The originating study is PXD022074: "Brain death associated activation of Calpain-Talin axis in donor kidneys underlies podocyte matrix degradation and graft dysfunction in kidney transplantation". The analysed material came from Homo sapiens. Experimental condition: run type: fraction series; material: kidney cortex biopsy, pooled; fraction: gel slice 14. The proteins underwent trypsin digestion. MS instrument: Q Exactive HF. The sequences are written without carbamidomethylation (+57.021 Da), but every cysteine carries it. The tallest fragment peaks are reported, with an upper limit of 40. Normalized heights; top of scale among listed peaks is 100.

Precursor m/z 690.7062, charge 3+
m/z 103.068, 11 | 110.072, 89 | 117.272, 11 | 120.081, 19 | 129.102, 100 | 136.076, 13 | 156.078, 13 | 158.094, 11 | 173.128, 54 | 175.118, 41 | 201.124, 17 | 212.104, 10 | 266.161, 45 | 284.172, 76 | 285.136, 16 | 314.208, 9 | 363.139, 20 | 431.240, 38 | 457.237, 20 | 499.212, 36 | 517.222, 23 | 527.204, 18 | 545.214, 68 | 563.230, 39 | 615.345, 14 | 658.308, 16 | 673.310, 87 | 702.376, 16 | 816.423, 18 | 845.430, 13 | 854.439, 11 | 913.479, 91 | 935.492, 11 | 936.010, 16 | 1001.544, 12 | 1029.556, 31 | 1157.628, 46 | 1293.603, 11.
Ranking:
* SLLMERDALKPNSPLTER (99%)
PTMs: none
Elemental formula: C88H152N26O29S
Mass error: +1.4 ppm
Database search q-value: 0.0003
Protein match: Tetratricopeptide repeat protein 38 (TTC38, Q5R3I4)
Organism: Homo sapiens
Explained peaks:
175.118: y1
615.345: y5
702.376: y6
816.423: y7
913.479: y8
457.237: y8++
935.492: y16++
201.124: b2
314.208: b3
845.430: b7
1029.556: b9
1157.628: b10
158.094: y1-NH3
173.128: a2
1001.544: a9